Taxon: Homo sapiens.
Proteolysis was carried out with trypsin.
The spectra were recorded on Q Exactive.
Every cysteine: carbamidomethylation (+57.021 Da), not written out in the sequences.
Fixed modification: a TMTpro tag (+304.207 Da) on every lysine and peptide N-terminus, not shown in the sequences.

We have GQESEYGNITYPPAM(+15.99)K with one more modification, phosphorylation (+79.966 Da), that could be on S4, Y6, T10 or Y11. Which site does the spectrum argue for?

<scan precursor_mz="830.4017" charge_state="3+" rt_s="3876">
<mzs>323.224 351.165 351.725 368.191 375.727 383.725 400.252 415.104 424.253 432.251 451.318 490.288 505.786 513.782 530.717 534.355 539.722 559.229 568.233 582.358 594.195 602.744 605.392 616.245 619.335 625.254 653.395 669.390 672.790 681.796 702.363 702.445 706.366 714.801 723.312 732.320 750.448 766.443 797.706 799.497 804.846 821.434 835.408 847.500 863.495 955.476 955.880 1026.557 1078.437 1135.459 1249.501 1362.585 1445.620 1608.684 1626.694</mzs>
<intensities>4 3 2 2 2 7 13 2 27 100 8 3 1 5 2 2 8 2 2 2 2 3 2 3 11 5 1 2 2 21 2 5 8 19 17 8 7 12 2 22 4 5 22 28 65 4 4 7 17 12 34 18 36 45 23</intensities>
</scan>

Checked against b4 at 706.366 and b5 at 835.408: Y6 fits, no fit for S4. b6 at 1078.437, b8 at 1249.501 and b9 at 1362.585 will fit Y6 but will not fit T10. The evidence from b6 at 1078.437, b8 at 1249.501 and b9 at 1362.585 fits Y6 and not Y11. Localized to Y6: GQESEY(+79.97)GNITYPPAM(+15.99)K.

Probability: 85%
Alternatives: GQESEY(+79.97)GNITYPP(+15.99)AMK (10%)
Identified fragments for the first candidate:
351.725	y4-CH4SO++
383.725	y4++
400.252	y5-CH4SO++
432.251	y5++
451.318	y1
490.288	b2
513.782	y6++
534.355	y2-CH4SO
605.392	y3-CH4SO
619.335	b3
669.390	y3
702.445	y4-CH4SO
706.366	b4
766.443	y4
799.497	y5-CH4SO
835.408	b5
863.495	y5
1026.557	y6
1078.437	b6
1135.459	b7
1249.501	b8
1362.585	b9
1445.620	b10-H2O
1608.684	b11-H2O
1626.694	b11